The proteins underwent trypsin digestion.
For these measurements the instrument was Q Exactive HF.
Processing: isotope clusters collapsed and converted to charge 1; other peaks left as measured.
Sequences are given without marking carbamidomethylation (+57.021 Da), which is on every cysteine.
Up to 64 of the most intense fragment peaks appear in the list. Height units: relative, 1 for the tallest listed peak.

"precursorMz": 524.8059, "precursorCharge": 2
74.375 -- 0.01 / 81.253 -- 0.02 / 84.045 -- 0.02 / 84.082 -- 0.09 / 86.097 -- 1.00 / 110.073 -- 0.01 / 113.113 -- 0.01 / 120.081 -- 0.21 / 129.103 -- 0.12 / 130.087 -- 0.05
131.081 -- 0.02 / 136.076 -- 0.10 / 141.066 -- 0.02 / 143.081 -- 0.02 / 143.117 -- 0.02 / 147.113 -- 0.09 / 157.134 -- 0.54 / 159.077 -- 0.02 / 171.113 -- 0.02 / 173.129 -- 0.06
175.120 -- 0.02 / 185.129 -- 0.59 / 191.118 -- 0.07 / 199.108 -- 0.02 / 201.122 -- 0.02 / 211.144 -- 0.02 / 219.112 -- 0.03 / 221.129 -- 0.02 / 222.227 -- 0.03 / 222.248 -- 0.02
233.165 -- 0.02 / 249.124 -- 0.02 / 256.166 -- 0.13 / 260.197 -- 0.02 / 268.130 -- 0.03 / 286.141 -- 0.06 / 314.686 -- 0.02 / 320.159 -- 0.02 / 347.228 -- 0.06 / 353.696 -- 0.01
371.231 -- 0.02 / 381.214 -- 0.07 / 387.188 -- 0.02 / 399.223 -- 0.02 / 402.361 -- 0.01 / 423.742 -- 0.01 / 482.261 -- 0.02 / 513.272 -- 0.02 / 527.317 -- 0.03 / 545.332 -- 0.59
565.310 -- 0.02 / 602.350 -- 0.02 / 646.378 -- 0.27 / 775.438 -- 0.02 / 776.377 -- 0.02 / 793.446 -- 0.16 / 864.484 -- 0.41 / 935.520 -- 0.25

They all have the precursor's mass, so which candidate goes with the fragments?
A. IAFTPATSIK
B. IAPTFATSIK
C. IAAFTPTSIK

IAAFTPTSIK (C).

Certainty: confident
Interpreted peaks: [(84.082, "K-NH3 immonium"), (86.097, "L/I immonium"), (120.081, "F immonium"), (129.103, "y1-H2O"), (130.087, "y1-NH3"), (143.081, "internal AA"), (147.113, "y1"), (157.134, "a2"), (171.113, "internal TP-CO"), (173.129, "internal SI-CO"), (185.129, "b2"), (191.118, "internal AF-CO"), (199.108, "internal TP"), (201.122, "internal SI"), (219.112, "internal AF"), (221.129, "internal FT-CO"), (249.124, "internal FT"), (256.166, "b3"), (260.197, "y2"), (268.130, "internal PTS-H2O"), (286.141, "internal PTS"), (314.686, "y6-H2O(2+)"), (320.159, "internal AFT"), (347.228, "y3"), (387.188, "internal TPTS"), (399.223, "internal PTSI"), (423.742, "y8-H2O(2+)"), (527.317, "y5-H2O"), (545.332, "y5"), (646.378, "y6"), (775.438, "y7-H2O"), (793.446, "y7"), (864.484, "y8"), (935.520, "y9")]